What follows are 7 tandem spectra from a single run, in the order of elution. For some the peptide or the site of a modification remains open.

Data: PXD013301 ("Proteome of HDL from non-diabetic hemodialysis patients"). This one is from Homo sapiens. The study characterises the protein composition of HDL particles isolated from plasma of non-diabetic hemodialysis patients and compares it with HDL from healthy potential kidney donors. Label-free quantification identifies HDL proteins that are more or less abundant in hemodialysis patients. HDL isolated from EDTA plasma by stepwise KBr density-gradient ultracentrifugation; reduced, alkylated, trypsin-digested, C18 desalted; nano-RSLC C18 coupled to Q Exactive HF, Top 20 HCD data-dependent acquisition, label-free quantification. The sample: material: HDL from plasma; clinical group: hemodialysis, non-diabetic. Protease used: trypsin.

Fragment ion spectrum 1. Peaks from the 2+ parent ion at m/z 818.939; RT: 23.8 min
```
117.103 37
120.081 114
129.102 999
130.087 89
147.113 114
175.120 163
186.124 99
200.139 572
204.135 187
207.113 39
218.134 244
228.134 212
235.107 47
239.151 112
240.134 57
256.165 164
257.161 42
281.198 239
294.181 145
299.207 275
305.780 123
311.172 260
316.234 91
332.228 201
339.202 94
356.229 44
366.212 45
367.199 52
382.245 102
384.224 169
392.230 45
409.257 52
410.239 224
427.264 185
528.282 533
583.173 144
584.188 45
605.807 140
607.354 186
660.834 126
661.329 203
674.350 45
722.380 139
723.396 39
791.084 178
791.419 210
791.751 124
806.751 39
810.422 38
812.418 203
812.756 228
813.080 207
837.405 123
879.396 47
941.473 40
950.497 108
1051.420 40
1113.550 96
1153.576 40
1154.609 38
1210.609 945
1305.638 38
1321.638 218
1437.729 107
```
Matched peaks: 120.08: imm. F, 129.10: y1-H2O, 130.09: y1-NH3, 147.11: y1, 200.14: b2, 228.13: int(VQ), 281.20: b3-H2O, 299.21: b3, 332.23: y2, 356.23: int(KVQ), 409.26: b4-H2O, 410.24: b4-NH3, 427.26: b4, 605.81: y9++, 607.35: y4, 660.83: y10-H2O++, 661.33: y10-NH3++, 722.38: y5, 810.42: precursor-NH3++, 837.41: y6, 950.50: y7, 1113.55: y8, 1210.61: y9, 1305.64: b11, 1321.64: y10-NH3, 1437.73: y11
Assignment: AKVQPYLDDFQK(+57.02)K
Confidence in the match: 0.75
Competing matches: something unlisted, probability 0.25

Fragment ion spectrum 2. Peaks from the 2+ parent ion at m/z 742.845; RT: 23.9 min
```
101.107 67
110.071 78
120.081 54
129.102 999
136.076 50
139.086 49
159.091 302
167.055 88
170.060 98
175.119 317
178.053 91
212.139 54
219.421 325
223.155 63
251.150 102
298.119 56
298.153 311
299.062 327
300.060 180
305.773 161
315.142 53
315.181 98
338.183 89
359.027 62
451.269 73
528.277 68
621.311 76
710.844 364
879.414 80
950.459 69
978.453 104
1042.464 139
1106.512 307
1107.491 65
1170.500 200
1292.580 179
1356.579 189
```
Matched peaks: 101.11: a1, 136.08: imm. Y, 159.09: imm. W, 175.12: y1, 298.15: b2-NH3, 315.18: b2, 338.18: y2, 451.27: y3, 710.84: precursor-CH4SO++, 978.45: y7-CH4SO, 1042.46: y7, 1106.51: y8-CH4SO, 1170.50: y8, 1292.58: b9-H2O, 1356.58: y9
Assignment: KWQEEM(+15.99)E(+57.02)LYR
Confidence in the match: 0.25
Competing matches: KWQE(+57.02)EM(+15.99)ELYR, probability 0.25; KWQEE(+57.02)M(+15.99)ELYR, probability 0.25; something unlisted, probability 0.25
The site of the modification is ambiguous.

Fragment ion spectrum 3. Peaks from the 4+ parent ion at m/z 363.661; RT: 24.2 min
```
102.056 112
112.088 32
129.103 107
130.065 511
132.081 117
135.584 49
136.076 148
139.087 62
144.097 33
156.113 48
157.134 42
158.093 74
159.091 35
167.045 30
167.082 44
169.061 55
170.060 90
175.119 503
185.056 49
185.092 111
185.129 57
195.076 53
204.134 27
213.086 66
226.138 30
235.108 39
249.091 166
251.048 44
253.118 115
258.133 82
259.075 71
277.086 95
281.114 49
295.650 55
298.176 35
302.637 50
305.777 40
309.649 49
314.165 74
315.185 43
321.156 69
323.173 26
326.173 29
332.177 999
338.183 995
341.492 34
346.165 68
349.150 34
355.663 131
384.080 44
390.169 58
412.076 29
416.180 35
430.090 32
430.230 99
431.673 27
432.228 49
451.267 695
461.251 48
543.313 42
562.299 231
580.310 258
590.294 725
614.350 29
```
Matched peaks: 102.06: imm. E, 112.09: imm. R-NH3, 136.08: imm. Y, 158.09: b2++, 159.09: imm. W, 175.12: y1, 226.14: y3++, 315.19: b2, 321.16: y2-NH3, 338.18: y2, 355.66: y5-NH3++, 390.17: int(M(+15.99)EL), 412.08: int(E(+23.96)EM(+15.99)-H2O), 430.09: int(E(+23.96)EM(+15.99)), 451.27: y3, 562.30: y4-H2O, 580.31: y4
Assignment: KWQEEM(+15.99)ELYR, carrying an aluminium ion in place of three protons (+23.958 Da) at an undetermined site
Confidence in the match: 0.60
Competing matches: KW(+15.99)QEEMELYR with an aluminium ion in place of three protons (+23.958 Da); the site is not settled, probability 0.30
The site of the modification is ambiguous.
Protein: Apolipoprotein A-I (APOA1, P02647)

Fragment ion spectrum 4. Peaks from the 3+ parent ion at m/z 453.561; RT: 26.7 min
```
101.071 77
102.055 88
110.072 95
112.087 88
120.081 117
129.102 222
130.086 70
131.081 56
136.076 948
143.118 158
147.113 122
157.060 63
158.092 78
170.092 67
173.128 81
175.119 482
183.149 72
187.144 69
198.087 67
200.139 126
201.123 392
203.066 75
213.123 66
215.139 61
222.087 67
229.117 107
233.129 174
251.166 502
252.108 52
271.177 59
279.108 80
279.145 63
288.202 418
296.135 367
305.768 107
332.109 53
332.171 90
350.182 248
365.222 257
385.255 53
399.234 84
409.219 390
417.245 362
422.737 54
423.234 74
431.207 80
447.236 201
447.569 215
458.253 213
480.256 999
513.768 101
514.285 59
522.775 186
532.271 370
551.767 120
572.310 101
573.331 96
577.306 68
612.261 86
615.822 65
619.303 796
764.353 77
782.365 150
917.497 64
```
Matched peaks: 102.06: imm. E, 110.07: imm. H, 112.09: imm. R-NH3, 131.08: a1, 136.08: imm. Y, 158.09: y1-NH3, 175.12: y1, 203.07: int(SD), 271.18: y2-NH3, 288.20: y2, 296.14: b2, 332.11: int(SDE), 399.23: y3-H2O, 409.22: b3, 417.25: y3, 431.21: y7-H2O++, 480.26: b4, 532.27: y4, 577.31: b5, 619.30: y5, 764.35: y6-H2O, 782.37: y6
Assignment: (+57.02)-THLAPYSDELR
Confidence in the match: 0.45
Competing matches: TH(+57.02)LAPYSDELR, probability 0.25; something unlisted, probability 0.30
The site of the modification is ambiguous.

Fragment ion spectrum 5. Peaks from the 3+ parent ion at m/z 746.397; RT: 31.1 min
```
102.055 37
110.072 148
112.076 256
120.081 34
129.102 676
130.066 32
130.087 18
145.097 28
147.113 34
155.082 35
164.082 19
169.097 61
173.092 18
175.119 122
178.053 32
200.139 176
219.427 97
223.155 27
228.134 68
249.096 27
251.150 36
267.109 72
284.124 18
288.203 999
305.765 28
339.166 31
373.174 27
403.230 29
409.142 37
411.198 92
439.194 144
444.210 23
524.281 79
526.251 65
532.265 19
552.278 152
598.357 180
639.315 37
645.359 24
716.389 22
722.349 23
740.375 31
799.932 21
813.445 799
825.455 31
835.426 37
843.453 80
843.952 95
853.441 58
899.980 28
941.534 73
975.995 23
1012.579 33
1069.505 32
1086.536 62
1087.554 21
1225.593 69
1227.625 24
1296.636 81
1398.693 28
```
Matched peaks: 102.06: imm. E, 110.07: imm. H, 145.10: a2, 155.08: b2-H2O, 169.10: int(PA), 173.09: b2, 175.12: y1, 200.14: int(AK), 223.16: int(HL-CO), 228.13: int(K(+27.99)A), 249.10: int(EH-H2O), 251.15: int(HL), 267.11: int(EH), 284.12: b3-H2O, 288.20: y2, 373.17: int(SEK(+27.99)), 403.23: y3, 411.20: a4, 439.19: b4, 444.21: int(SEK(+27.99)A), 524.28: a5, 526.25: b10-H2O++, 532.27: y4, 552.28: b5, 639.32: b6, 645.36: y5, 716.39: y6, 722.35: b7-H2O, 799.93: y14++, 813.45: y7, 835.43: b8-H2O, 843.45: y15++, 843.95: y15++ isotope, 853.44: b8, 941.53: y8, 1012.58: y9, 1069.51: b10, 1225.59: b11, 1296.64: b12
Assignment: ATEHLSTLSEK(+27.99)AKPALEDLR
Confidence in the match: 0.60
Competing matches: ATEHLSTLS(+27.99)EKAKPALEDLR, probability 0.30
The site of the modification is ambiguous.
Protein: Apolipoprotein A-I (APOA1, P02647)

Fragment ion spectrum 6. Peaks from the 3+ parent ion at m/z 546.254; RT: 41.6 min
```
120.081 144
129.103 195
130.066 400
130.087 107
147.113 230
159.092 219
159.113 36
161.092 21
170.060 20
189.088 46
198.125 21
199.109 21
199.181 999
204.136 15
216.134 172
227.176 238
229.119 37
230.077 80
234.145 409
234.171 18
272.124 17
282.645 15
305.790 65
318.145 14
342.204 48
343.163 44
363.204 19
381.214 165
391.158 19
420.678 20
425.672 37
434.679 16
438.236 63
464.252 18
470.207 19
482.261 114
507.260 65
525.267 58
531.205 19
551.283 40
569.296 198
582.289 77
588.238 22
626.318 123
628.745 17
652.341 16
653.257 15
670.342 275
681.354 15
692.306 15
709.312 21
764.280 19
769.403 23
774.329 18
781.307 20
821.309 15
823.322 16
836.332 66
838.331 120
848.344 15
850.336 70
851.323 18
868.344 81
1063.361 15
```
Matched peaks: 120.08: imm. F, 129.10: y1-H2O, 130.09: y1-NH3, 147.11: y1, 159.09: imm. W, 161.09: int(TS-CO), 189.09: int(TS), 199.18: a2, 216.13: y2-H2O, 227.18: b2, 229.12: int(LD), 230.08: int(DN), 234.15: y2, 342.20: b3, 343.16: int(LDN), 363.20: y3-H2O, 381.21: y3, 438.24: b4-H2O, 464.25: y4-H2O, 482.26: y4, 551.28: y5-H2O, 569.30: y5, 670.34: y6, 764.28: b6-NH3, 781.31: b6, 850.34: b7-H2O, 851.32: b7-NH3, 868.34: b7
Assignment: LLDNWDSVTSTFSK, carrying an aluminium ion in place of three protons (+23.958 Da) at an undetermined site
Confidence in the match: 0.90
Protein: Apolipoprotein A-I (APOA1, P02647)

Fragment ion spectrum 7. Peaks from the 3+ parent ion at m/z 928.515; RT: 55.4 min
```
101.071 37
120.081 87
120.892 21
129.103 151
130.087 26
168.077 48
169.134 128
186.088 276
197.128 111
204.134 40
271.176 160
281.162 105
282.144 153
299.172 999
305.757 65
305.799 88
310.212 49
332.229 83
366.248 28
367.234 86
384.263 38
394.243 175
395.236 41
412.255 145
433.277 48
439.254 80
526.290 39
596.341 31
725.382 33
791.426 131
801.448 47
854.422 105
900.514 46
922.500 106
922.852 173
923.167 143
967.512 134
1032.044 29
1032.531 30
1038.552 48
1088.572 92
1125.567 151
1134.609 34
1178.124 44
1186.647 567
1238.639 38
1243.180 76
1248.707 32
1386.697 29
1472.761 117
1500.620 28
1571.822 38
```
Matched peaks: 101.07: a1, 120.08: imm. F, 129.10: y1-H2O, 130.09: y1-NH3, 168.08: b2-H2O, 169.13: int(PV-CO), 186.09: b2, 197.13: int(PV), 271.18: a3, 281.16: b3-H2O, 282.14: b3-NH3, 299.17: b3, 310.21: int(LPV), 332.23: y2, 384.26: a4, 394.24: b4-H2O, 395.24: b4-NH3, 412.26: b4, 433.28: y3, 439.25: int(PVLE), 526.29: int(PVLES), 596.34: y4, 725.38: y5, 854.42: y6, 900.51: b17-NH3++, 922.50: precursor-H2O+++, 922.85: precursor-NH3+++, 967.51: y7, 1032.04: y17++, 1038.55: y8, 1088.57: y18++, 1125.57: y9, 1178.12: y20-NH3++, 1186.65: y20++, 1243.18: y21++, 1472.76: y12, 1571.82: y13
Assignment: QGLLPVLESFKVSFLSALEEYTK(+57.02)K
Confidence in the match: 0.70
Competing matches: QGLLPVLESFKVSFLSALEEYTKK(+57.02), probability 0.05; something unlisted, probability 0.25
The site of the modification is ambiguous.